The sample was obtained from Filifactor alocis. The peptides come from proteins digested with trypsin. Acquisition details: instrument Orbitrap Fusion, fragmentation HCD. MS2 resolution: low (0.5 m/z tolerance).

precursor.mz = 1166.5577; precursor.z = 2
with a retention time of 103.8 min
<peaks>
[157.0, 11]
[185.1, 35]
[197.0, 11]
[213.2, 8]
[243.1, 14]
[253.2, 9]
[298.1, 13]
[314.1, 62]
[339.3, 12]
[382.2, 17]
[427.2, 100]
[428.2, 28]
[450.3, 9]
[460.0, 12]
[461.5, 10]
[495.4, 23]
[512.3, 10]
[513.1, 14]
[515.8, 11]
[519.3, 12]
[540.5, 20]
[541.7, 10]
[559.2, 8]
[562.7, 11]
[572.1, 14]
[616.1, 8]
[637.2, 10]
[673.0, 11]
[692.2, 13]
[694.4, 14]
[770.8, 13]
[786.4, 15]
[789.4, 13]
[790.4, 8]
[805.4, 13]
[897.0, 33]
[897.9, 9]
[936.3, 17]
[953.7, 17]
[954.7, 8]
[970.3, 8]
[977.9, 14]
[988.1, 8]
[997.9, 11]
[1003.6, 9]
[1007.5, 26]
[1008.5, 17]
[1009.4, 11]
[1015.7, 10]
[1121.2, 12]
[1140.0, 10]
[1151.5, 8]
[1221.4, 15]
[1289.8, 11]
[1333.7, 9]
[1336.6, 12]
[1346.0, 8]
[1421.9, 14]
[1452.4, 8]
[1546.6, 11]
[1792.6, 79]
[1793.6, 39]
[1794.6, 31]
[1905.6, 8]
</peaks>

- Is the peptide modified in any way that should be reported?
  Yes, specifically carbamidomethylation on C18.

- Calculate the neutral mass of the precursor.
  2331.101 Da; that is (m/z − 1.00728) times 2.

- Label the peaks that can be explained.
  a2 or y1-H2O: 157.0
b2: 185.1
b3: 314.1
b4: 427.2
b4+i: 428.2
y3: 450.3
a5: 512.3
b5: 540.5
b6: 637.2
y5: 692.2
y6: 805.4
y15^2: 897.0
y7: 936.3
y16^2: 953.7
y8: 1007.5
y8+i: 1008.5
y10: 1221.4
y11: 1336.6
y15: 1792.6
y15+i: 1793.6
y16: 1905.6

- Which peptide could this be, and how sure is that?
  1. ALELLPDDEDTIAMIELC[Carbamidomethyl]DR - 99%

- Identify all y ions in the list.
  y3, y5, y6, y7, y8, y10, y11, y15 and y16.

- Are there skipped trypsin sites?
  The peptide contains none.

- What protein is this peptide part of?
  Tetratricopeptide repeat protein (HMPREF0389_01253, D6GT16), residues 130 to 149.